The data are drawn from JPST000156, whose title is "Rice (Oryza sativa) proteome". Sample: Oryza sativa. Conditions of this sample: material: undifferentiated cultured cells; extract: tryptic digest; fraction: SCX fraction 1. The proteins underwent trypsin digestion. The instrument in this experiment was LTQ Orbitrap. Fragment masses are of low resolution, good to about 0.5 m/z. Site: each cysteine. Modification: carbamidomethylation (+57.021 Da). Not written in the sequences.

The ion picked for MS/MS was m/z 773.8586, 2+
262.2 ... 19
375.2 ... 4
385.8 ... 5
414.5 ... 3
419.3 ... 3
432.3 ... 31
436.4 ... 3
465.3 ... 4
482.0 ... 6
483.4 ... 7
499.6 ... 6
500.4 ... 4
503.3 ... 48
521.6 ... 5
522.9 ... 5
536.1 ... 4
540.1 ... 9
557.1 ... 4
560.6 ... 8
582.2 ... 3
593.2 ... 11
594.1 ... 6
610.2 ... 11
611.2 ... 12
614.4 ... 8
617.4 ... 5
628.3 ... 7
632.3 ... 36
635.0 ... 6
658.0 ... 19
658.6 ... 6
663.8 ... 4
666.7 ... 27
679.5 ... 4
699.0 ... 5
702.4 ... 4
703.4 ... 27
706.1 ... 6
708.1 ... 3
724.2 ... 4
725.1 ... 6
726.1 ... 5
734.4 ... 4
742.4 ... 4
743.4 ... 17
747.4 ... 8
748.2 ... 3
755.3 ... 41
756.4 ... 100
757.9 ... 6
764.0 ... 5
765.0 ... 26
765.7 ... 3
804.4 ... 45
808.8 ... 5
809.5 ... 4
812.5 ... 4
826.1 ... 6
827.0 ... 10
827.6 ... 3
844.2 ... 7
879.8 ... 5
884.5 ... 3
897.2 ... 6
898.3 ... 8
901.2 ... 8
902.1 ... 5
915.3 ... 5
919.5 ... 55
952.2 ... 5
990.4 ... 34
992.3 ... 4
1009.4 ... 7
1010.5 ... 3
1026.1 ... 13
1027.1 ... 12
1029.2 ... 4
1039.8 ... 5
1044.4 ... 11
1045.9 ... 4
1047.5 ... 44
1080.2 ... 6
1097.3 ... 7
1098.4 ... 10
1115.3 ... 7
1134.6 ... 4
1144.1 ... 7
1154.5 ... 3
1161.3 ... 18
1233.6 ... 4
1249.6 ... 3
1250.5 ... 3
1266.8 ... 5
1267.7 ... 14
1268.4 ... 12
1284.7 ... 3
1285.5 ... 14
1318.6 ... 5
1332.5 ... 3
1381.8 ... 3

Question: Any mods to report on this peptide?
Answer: No, nothing to report.

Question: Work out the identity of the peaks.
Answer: 262.2 = y(2) +SR; 375.2 = y(3) +I; 432.3 = y(4) +G; 503.3 = y(5) +A; 632.3 = y(6) +E; 703.4 = y(7) +A; 804.4 = y(8) +T; 919.5 = y(9) +D; 990.4 = y(10) +A; 1047.5 = y(11) +G; 1161.3 = y(12) +N; 666.7 = y(14)++ +GN; 500.4 = b(5); 557.1 = b(6) +G; 628.3 = b(7) +A; 743.4 = b(8) +D; 915.3 = b(10) +TA; 1044.4 = b(11) +E; 1285.5 = b(14) +AGI; 614.4 = y(6)-H2O; 658.0 = y(14)-H2O++; 540.1 = b(6)-NH3; 610.2 = b(7)-H2O; 611.2 = b(7)-NH3; 898.3 = b(10)-NH3; 1098.4 = b(12)-NH3; 1154.5 = b(13)-H2O; 1267.7 = b(14)-H2O; 1268.4 = b(14)-NH3; 765.0 = prec-H2O++

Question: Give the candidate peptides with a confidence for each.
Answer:
- VDGNNGADTAEAGISR, 99%

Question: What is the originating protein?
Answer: peptidylprolyl isomerase (OsJ_23316, B9FVT7), residues 404 to 419; number of other genes with the same peptide: 1.

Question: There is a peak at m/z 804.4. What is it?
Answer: m/z 804.4 corresponds to y(8), i.e. the last 8 residues (TAEAGISR), charge 1+.

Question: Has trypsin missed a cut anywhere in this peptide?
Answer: Zero.

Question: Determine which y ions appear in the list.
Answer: y2, y3, y4, y5, y6, y7, y8, y9, y10, y11, y12 and y14.